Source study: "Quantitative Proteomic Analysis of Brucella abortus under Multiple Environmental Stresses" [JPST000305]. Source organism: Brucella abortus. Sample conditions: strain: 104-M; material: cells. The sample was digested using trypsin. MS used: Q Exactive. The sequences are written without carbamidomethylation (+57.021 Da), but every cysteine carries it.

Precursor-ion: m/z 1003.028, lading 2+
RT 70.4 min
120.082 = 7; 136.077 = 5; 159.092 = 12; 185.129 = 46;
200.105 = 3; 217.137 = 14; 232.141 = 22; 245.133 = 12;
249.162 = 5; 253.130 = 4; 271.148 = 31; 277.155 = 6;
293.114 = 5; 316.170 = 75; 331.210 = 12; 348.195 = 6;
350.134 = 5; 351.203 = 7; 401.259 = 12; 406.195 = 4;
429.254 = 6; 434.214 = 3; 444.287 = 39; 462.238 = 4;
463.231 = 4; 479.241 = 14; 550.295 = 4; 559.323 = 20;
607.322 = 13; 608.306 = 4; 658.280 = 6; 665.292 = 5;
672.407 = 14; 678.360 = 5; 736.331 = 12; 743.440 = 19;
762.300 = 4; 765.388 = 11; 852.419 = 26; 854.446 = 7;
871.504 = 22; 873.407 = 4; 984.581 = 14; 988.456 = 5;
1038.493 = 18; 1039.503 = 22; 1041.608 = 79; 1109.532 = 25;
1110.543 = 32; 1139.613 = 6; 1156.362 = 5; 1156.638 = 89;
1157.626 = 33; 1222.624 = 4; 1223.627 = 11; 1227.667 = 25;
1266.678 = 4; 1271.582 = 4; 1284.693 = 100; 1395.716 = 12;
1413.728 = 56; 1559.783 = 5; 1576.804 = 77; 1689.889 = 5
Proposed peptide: IAMIYEGAN[+0.9840]GIQALDLVGR - near certain, 99%
Modifications: deamidation on N9 | Formula: C88H145N23O28S | Calculated mass: 2004.0350 Da | Cleavages seen: 16 of 18 | Source protein: 3-methylmercaptopropionyl-CoA dehydrogenase (BruAb2_0437, Q578S3) | Protein positions: 436-454 | Species: Brucella abortus | Neutral mass: 2004.041 Da | Order not fixed by the main ion series: I1-A2, G18-R19
Matched peaks:
ion	m/z
immonium Y	136.077
b2	185.129
QA internal	200.105
MI-CO internal	217.137
y2	232.141
MI internal	245.133
IY-CO internal	249.162
IY internal	277.155
YE internal	293.114
b3	316.170
y3	331.210
YEG internal	350.134
a4	401.259
IYE internal	406.195
b4	429.254
y4	444.287
y5	559.323
y6	672.407
y7	743.440
y8	871.504
y9	984.581
y10	1041.608
y11-NH3	1139.613
y11	1156.638
y12	1227.667
y13-H2O	1266.678
y13	1284.693
y14-H2O	1395.716
y14	1413.728
y15-NH3	1559.783
y15	1576.804
y16	1689.889